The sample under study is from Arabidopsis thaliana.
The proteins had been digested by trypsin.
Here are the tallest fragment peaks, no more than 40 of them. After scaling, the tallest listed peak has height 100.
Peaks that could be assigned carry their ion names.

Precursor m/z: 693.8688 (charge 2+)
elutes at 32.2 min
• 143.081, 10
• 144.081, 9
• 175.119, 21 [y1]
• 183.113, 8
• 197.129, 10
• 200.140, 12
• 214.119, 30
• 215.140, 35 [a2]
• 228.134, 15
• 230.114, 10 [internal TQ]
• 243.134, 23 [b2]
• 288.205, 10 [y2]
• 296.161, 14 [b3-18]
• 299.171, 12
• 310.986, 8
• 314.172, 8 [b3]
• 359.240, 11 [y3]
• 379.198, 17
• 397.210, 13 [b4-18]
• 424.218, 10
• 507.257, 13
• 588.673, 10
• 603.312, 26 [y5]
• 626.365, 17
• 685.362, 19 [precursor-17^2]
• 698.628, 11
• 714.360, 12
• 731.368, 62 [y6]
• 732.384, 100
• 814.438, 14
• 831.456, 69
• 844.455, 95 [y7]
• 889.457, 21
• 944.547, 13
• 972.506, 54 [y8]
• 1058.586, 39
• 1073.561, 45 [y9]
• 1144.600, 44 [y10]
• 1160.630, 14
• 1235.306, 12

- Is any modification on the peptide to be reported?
  No reportable modification.

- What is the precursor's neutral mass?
  First m/z − 1.00728, then × 2: 1385.723 Da.

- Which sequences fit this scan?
  * ELATQIQDEALR | 99%

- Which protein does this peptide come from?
  DEAD-box ATP-dependent RNA helicase 40 (RH40, Q9SQV1), residues 518 to 529; the same sequence is also encoded elsewhere (other genes: 1).

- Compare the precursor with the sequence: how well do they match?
  Using the theoretical m/z of 693.8648, one obtains an error of +5.8 ppm.

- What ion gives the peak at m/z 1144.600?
  m/z 1144.600 is identified as y10, representing the last 10 residues (ATQIQDEALR), charge 1+.

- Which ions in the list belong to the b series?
  b2 and b3.